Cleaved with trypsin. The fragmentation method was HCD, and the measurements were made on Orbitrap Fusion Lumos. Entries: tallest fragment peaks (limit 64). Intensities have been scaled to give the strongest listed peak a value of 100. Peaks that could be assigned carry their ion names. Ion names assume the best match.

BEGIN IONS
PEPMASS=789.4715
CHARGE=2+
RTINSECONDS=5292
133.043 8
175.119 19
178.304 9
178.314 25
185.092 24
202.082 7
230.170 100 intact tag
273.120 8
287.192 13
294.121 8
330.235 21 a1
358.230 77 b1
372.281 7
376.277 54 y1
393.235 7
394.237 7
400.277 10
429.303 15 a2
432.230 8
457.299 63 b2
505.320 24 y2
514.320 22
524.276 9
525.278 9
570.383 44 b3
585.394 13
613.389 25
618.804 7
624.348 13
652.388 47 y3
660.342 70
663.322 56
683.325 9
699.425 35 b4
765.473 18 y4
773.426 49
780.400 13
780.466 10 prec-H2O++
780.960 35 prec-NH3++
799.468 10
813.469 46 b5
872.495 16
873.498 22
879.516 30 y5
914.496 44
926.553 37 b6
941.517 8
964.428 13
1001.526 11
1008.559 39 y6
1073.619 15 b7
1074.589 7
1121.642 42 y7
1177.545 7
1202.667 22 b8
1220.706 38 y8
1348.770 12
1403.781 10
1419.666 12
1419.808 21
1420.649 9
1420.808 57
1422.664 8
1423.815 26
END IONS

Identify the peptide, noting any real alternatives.
(tmt)-QVIENIFEK(tmt)
Chance of being right: 99%

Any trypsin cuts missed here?
Missed cleavages: none.

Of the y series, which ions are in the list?
y1, y2, y3, y4, y5, y6, y7 and y8.

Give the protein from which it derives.
Ferredoxin-dependent glutamate synthase 1, chloroplastic/mitochondrial (GLU1, Q9ZNZ7), residues 196 to 204 (shared; other genes: 3).